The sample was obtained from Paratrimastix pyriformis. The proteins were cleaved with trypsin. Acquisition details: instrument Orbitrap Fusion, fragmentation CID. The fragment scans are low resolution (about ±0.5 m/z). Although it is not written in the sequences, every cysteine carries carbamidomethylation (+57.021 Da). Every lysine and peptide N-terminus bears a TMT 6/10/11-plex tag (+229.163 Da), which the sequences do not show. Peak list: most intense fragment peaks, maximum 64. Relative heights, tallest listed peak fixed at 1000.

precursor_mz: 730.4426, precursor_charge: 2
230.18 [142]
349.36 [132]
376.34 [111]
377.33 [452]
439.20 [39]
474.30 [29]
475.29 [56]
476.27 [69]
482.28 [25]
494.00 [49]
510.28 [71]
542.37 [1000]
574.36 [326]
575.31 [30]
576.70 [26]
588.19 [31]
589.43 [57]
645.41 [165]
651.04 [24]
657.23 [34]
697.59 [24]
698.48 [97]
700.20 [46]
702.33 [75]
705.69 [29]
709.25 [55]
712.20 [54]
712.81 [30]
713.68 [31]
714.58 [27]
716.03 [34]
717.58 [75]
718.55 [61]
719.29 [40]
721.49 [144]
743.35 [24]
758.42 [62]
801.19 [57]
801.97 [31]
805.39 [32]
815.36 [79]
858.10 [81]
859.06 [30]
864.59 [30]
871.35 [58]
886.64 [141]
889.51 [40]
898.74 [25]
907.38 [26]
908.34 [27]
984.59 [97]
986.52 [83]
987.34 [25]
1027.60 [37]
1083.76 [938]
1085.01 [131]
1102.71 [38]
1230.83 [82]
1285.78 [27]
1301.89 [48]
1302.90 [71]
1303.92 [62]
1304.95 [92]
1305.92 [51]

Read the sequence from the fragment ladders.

Precursor at m/z 730.4426 and 2+, hence neutral mass 1458.871 Da.

The y ladder begins at 19.018 (water plus a proton) and is read from the C-terminus:
y1 376.34: +357.32 = K(+229.16)
y3 574.36: +198.02 = a mass that would fit P + T, or V + V
y4 645.41: +71.05 = A
y5 758.42: +113.01 = L/I
y6 889.51: +131.09 = M
y7 986.52: +97.01 = P
y8 1083.76: +97.24 = P
What remains between the final y ion and the whole peptide (MH+)? 376.12 = F with the terminal +229.16

b series, read from the N-terminus, starting from a proton (1.007):
b1 377.33: +376.32 = F with the terminal +229.16
b2 474.30: +96.97 = P
b4 702.33: +228.03 = a mass that would fit D + L/I, or E + V, or M + P, or N + N
b5 815.36: +113.03 = L/I
b6 886.64: +71.28 = A
What is left from the last b ion to MH+ less water: 555.23 = a stretch of undetermined residues

From these steps alone: FPPMLA(198.02 Da)K. L stands for leucine or isoleucine, which have the same mass.

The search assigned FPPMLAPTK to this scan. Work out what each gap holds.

PT weighs 198.100, for the gap of 198.02.
Its calculated mass is 1458.867 Da, and the precursor gives 1458.871.

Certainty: secure
Fragment annotation: 376.34 (y1), 574.36 (y3), 645.41 (y4), 758.42 (y5), 889.51 (y6), 986.52 (y7), 1083.76 (y8), 542.37 (y8 2+), 377.33 (b1), 474.30 (b2), 702.33 (b4), 815.36 (b5), 886.64 (b6), 349.36 (a1), 721.49 (precursor-H2O 2+), 575.31 (y3 iso1), 987.34 (y7 iso1)